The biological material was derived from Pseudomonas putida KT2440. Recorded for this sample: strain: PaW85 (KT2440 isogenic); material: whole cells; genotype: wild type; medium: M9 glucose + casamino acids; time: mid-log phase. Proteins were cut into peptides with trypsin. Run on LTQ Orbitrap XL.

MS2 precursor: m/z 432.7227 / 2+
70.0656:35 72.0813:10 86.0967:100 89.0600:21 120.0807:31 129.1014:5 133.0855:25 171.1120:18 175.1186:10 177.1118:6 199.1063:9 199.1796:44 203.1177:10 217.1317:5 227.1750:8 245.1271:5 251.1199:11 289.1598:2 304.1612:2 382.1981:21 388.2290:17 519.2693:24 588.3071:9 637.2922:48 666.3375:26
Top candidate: TPFMVGGR - 99%
PTMs: none; Chemical formula: C38H61N11O10S; Calculated monoisotopic mass: 863.4324 Da; Intensity explained: 43%; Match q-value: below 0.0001; Protein match: Glutathione S-transferase family protein (PP_3742, Q88GI1); Location: 148-155; Taxon: Pseudomonas putida
Peak identities:
70.0656 35 imm. P
72.0813 10 imm. V
86.0967 100 ?
89.0600 21 ?
120.0807 31 imm. F
129.1014 5 ?
133.0855 25 ?
171.1120 18 a2
175.1186 10 y1
177.1118 6 ?
199.1063 9 b2
199.1796 44 ?
203.1177 10 ?
217.1317 5 PF-CO internal
227.1750 8 ?
245.1271 5 PF internal
251.1199 11 ?
289.1598 2 y3
304.1612 2 ?
382.1981 21 y7++
388.2290 17 y4
519.2693 24 y5
588.3071 9 ?
637.2922 48 ?
666.3375 26 y6